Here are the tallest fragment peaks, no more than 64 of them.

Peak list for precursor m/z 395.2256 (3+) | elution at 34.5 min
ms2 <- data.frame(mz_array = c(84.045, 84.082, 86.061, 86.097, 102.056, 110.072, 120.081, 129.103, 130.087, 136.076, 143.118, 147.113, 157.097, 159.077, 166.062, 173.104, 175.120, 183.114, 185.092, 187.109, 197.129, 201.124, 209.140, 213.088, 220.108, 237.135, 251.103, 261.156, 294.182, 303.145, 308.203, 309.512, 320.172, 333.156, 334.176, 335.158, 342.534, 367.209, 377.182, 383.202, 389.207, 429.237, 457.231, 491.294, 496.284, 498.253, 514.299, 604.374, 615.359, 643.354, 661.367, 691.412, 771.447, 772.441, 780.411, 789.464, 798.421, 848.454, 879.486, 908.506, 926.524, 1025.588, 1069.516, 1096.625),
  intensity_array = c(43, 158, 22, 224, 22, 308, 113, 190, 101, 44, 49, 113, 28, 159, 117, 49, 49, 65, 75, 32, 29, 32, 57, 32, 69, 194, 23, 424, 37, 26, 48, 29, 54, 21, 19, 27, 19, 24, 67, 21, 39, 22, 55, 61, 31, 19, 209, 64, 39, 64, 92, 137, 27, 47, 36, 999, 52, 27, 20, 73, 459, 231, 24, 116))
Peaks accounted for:
- 84.045: imm E-H2O
- 84.082: imm K-NH3
- 86.097: imm L/I
- 102.056: imm E
- 110.072: imm H
- 120.081: imm F
- 129.103: y1-H2O
- 130.087: y1-NH3
- 147.113: y1
- 159.077: b2
- 209.140: internal VH-CO
- 237.135: internal VH
- 294.182: y2
- 309.512: y7+++
- 342.534: y8+++
- 383.202: internal PRE
- 389.207: b7++
- 643.354: internal PREIF
- 771.447: y6-H2O
- 772.441: y6-NH3
- 789.464: y6
- 908.506: y7-H2O
- 926.524: y7
- 1025.588: y8
- 1096.625: y9
Candidate sequences:
- SAVHPREIFK | 0.99
Molecular formula: C54H86N16O14
Error: +3.4 ppm
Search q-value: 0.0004
Source protein: Drebrin-like protein (DBNL, Q9UJU6)
Residues: 253-262
Measured neutral mass: 1182.655 Da
Residues whose order the peaks leave open: P5-E7

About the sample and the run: Organism(s): Homo sapiens. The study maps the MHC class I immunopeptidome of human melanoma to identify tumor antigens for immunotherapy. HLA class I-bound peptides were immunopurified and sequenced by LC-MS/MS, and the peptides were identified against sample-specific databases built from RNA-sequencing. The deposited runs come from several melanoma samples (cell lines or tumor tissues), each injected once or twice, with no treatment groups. Conditions of this sample: extract: MHC class I immunoprecipitated peptides. Keep in mind that nobody digested this sample with a protease before measuring it. Run on orbitrap.